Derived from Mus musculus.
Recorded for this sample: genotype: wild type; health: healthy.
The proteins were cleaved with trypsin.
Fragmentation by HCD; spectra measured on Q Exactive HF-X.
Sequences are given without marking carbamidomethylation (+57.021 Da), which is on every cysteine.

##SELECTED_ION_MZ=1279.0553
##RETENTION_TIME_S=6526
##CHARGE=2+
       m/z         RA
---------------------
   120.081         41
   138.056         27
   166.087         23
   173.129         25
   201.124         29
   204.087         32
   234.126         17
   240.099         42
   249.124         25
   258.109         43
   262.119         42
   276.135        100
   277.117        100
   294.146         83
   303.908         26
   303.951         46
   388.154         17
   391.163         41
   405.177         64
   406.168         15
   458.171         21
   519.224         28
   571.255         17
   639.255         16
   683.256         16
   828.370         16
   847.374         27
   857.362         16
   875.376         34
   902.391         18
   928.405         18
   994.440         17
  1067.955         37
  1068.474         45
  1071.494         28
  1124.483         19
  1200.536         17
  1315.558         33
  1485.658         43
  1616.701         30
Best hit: FTLDCTHPVEDGIMDAANFEQF
Assignment confidence: 0.99
Formula: C112H161N27O38S2; Mass error: +0.9 ppm; Explained intensity: 72%; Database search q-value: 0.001; Measured neutral mass: 2556.096 Da; Peptide ends: one end was not made by the enzyme; Residues whose order the peaks leave open: F1-T2, L3-H7, P8-V9, G12-I13, D15-N18
Matched peaks: {"166.09": "y1", "294.15": "y2", "249.12": "b2", "875.38": "b7", "1071.49": "b9", "1200.54": "b10", "1315.56": "b11", "1485.66": "b13", "1616.70": "b14", "994.44": "b18²⁺", "1067.96": "b19²⁺", "276.14": "y2-H2O", "277.12": "y2-NH3", "405.18": "y3-H2O", "406.17": "y3-NH3", "857.36": "b7-H2O", "928.41": "b17-H2O²⁺", "847.37": "a7", "234.13": "internal-NF-CO", "240.10": "internal-EQ-H2O", "258.11": "internal-EQ", "262.12": "internal-NF", "391.16": "internal-NFE", "519.22": "internal-NFEQ", "120.08": "imm(F)"}